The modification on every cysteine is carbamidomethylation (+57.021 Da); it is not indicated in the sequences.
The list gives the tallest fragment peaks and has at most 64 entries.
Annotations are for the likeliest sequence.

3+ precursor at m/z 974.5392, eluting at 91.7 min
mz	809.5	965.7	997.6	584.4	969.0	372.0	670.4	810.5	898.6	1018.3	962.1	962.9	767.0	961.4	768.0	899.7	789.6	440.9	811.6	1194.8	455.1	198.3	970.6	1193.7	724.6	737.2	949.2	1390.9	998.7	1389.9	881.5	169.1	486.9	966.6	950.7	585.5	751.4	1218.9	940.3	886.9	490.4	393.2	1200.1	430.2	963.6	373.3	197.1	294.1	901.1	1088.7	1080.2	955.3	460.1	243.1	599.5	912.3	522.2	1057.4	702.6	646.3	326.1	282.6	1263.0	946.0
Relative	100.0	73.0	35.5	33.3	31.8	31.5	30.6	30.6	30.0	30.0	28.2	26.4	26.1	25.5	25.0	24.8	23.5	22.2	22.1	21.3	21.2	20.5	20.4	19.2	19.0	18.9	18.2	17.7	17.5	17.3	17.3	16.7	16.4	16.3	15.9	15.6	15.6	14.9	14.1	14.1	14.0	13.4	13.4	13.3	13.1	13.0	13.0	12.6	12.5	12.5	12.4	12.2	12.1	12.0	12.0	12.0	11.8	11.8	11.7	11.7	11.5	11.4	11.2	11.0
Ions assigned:
372.0	y3
584.4	y5
809.5	y7
455.1	y8(2+)
965.7	y9
767.0	y14(2+)
898.6	b8
997.6	b9
1193.7	b11
1389.9	b13
1057.4	b20(2+)
881.5	b8-17
969.0	prec-18(3+)
585.5	y5 13C
810.5	y7 13C
966.6	y9 13C
998.7	b9 13C
1390.9	b13 13C
Interpretation: RLVALEESVPVPVPLDELGVPQPDPQK
Confidence: probable, 90%
Modified residues: none | Chemical formula: C132H217N33O41 | Theoretical neutral mass: 2920.5910 Da | Cleavages seen: 9 of 26 | Protein: DNA polymerase I (polA, B7KNU4) | Species: Methylorubrum extorquens | Precursor neutral mass: 2920.596 Da

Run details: Sample species: Methylorubrum extorquens PA1. The sample: strain: PA1; material: bacterial cells; setting: in planta (Arabidopsis thaliana phyllosphere). Peptides were produced with trypsin as the protease. How were the spectra acquired? On Orbitrap Fusion, using HCD. The fragment scans are low resolution (about ±0.5 m/z).